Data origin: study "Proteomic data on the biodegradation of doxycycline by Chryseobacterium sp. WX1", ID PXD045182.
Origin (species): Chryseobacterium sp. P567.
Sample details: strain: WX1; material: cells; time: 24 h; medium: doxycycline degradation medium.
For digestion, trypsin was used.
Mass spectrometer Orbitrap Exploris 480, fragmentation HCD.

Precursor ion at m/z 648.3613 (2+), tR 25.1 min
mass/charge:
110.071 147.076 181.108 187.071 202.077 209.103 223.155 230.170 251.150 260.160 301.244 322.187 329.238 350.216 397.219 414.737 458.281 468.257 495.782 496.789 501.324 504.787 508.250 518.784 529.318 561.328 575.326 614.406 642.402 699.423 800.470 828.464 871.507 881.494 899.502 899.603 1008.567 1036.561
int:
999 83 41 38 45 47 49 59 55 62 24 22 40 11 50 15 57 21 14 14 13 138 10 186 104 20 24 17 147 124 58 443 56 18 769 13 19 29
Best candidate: (tmt)-VEAIGEAHIQ
Probability correct: 0.99
Not ruled out: none in contention
Modifications: a TMT 6/10/11-plex tag on the N-terminus
Calculated monoisotopic mass: 1294.7084 Da
Share of listed intensity explained: 93%
Bond coverage: 9 of 9
Neutral mass: 1294.708 Da
Annotated peaks: 110.071: Imm-H | 899.502: b7+ | 828.464: b6+ | 518.784: b8++ | 642.402: b4+ | 699.423: b5+ | 529.318: b3+ | 147.076: y1+ | 260.160: y2+ | 230.170: whole tag | 800.470: a6+ | 458.281: b2+ | 871.507: a7+ | 251.150: int(HI) | 397.219: y3+ | 223.155: int(HI-CO) | 209.103: int(AH) | 181.108: int(AH-CO) | 329.238: b1+ | 187.071: int(GE) | 1036.561: b8+ | 575.326: b9++ | 301.244: a1+ | 322.187: int(AHI) | 468.257: y4+ | 1008.567: a8+ | 881.494: b7-H2O+ | 614.406: a4+ | 501.324: a3+